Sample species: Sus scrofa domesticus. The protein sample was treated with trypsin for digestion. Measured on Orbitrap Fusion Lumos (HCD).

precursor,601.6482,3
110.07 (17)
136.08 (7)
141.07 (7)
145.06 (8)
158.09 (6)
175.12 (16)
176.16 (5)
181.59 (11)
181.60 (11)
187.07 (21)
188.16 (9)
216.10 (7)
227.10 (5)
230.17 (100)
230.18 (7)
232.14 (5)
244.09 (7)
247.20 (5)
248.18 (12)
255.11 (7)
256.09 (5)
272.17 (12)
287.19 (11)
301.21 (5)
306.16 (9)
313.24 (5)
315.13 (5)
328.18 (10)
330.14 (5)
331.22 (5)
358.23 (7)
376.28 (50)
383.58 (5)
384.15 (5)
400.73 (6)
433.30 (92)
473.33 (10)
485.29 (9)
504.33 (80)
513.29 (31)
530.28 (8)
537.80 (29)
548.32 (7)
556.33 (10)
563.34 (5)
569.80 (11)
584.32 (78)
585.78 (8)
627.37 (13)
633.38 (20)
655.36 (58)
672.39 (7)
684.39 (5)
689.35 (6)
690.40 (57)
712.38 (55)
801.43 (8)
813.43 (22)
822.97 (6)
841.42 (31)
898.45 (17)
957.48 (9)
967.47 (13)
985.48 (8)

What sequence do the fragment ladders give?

The uncharged mass of the precursor at m/z 601.6482 (3+) is 1801.923 Da.

In the y series, reading runs from the C-terminus and begins at water plus a proton (19.018):
y1 376.28: +357.26 = K(+229.16)
y2 433.30: +57.02 = G
y3 504.33: +71.03 = A
y4 633.38: +129.05 = E
y5 690.40: +57.02 = G
MH+ minus the last y ion: 1112.53 = a stretch that the mass alone does not identify

b ions in order from the N-terminus, measured from a proton (1.007):
b1 287.19: +286.18 = G with the terminal +229.16
b3 513.29: +226.10 = perhaps E + P (order unknown)
b4 584.32: +71.03 = A
b5 655.36: +71.04 = A
b6 712.38: +57.02 = G
b7 841.42: +129.04 = E
b8 898.45: +57.03 = G
b9 985.48: +87.03 = S

b 985.48 plus y 690.40 differs from the neutral mass plus two protons by 128.06 = Q

These singly charged ions give only part of the sequence: (tmt)-G[226.10 Da]AAGEGSQGEAGK(tmt).

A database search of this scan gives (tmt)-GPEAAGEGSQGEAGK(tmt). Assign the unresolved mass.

Gap 226.10 -> PE (226.095)
Peptide mass: 1801.921 Da (calculated).

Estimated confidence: very high, 99%
Matched peaks: 376.28 (y1), 433.30 (y2), 504.33 (y3), 633.38 (y4), 690.40 (y5), 287.19 (b1), 513.29 (b3), 584.32 (b4), 655.36 (b5), 712.38 (b6), 841.42 (b7), 898.45 (b8), 985.48 (b9), 672.39 (y5-H2O), 801.43 (y6-NH3), 400.73 (y6-H2O^2), 967.47 (b9-H2O), 485.29 (a3), 556.33 (a4), 627.37 (a5), 684.39 (a6), 813.43 (a7), 957.48 (a9), 145.06 (int GS), 187.07 (int GE), 216.10 (int SQ), 227.10 (int PE), 244.09 (int GEG), 315.13 (int QGE), 330.14 (int GSQG), 230.17 (tag ion)